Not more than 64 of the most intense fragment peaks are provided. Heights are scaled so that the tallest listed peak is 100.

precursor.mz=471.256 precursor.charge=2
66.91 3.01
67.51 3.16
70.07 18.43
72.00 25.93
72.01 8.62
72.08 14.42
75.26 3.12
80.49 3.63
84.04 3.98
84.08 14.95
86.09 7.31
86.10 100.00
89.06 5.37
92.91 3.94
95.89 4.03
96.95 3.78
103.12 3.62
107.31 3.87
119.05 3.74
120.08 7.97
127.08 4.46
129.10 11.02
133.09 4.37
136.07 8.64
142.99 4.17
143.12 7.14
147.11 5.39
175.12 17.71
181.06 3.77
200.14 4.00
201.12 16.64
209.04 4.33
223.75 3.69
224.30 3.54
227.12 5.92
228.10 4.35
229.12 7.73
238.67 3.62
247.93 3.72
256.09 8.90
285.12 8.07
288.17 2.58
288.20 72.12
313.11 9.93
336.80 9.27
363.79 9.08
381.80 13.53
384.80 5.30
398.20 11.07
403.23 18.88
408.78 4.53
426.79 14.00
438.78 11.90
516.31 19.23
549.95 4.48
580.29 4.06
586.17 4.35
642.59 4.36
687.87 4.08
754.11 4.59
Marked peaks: 175.12: y1+ +R, 288.20: y2+ +I, 403.23: y3+ +D, 516.31: y4+ +L, 256.09: b3+ +(pyro)-QSG, 313.11: b4+ +G, 181.06: b2-H2O+, 84.04: a1+, 228.10: a3+, 285.12: a4+, 201.12: internal LD-CO, 229.12: internal LD, 86.10: imm(L/I)
Sequences that fit:
- (pyro)-QSGGILDIR (confidence 99%)
PTMs: cyclisation to pyroglutamate on the N-terminus
Formula: C40H68N12O14
Monoisotopic mass: 940.4978 Da
Matched intensity: 48%
Bonds covered: 6 of 8
Precursor neutral mass: 940.497 Da

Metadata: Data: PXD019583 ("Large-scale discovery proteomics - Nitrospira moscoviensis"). The sample material stems from Nitrospira moscoviensis. The proteins had been digested by trypsin. Spectra from Q Exactive.